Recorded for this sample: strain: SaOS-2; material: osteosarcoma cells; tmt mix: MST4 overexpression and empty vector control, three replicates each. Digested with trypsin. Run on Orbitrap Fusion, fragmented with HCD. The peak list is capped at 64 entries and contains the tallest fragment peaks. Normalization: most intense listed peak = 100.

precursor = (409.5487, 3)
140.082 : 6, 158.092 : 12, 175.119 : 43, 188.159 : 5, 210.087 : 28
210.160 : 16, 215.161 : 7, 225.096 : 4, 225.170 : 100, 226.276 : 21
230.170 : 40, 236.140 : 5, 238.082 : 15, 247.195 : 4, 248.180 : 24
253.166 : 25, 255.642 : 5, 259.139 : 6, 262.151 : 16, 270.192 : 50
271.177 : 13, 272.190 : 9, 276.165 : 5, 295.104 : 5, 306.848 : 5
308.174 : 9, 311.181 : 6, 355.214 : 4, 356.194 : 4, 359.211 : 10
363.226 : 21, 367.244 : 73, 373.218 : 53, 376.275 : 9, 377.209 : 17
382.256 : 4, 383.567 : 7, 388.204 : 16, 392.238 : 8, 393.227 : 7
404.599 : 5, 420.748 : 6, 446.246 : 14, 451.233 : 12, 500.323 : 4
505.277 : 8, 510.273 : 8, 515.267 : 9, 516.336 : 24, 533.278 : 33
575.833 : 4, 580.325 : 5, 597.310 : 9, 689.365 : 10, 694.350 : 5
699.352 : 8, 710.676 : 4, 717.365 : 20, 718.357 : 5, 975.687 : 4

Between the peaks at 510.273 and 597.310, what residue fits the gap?
It works out to 87.037, which fits serine (S) (residue mass 87.032).

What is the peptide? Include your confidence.
[TMT6plex]-ESSPSHPTR
Chance of being right: 99%

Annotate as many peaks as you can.
158.092  y(1)-NH3
175.119  y(1)
230.170  intact tag
255.642  y(4)++
259.139  y(2)-NH3
276.165  y(2)
355.214  y(3)-H2O
356.194  y(3)-NH3
359.211  b(1)
373.218  y(3)
446.246  b(2)
505.277  a(3)
510.273  y(4)
515.267  b(3)-H2O
533.278  b(3)
597.310  y(5)
689.365  a(5)
694.350  y(6)
699.352  b(5)-H2O
717.365  b(5)

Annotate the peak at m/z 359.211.
For m/z 359.211, the assignment is b(1): the first residue (E), charge 1+.

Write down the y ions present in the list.
y1, y2, y3, y4, y5 and y6.